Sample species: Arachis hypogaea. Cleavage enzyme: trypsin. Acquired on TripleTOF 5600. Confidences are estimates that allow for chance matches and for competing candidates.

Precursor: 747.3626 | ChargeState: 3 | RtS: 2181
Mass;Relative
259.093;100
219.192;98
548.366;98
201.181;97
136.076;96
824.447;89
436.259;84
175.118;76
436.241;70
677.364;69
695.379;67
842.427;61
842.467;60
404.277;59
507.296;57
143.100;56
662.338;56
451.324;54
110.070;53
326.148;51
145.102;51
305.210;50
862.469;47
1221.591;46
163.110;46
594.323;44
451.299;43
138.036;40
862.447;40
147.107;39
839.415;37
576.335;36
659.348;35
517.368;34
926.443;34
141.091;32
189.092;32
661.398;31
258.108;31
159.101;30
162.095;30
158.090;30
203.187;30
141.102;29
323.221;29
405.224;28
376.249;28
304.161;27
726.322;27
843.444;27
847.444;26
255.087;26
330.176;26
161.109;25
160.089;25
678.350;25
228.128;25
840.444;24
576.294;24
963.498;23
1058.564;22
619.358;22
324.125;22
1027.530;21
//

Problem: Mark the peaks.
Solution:
175.118,y1 +R
726.322,y5
839.415,y6 +I
926.443,y7 +S
436.259,b1 +(+304.21)-M
507.296,b2 +A
594.323,b3 +S
695.379,b4 +T
842.427,b5 +F
158.090,y1-17
405.224,y3-64
862.447,y7-64
963.498,y8-64
1221.591,y11-64
677.364,b4-18

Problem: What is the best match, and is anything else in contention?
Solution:
* (+304.21)-MASTFIGNSTSIQEM(+15.99)FR: confident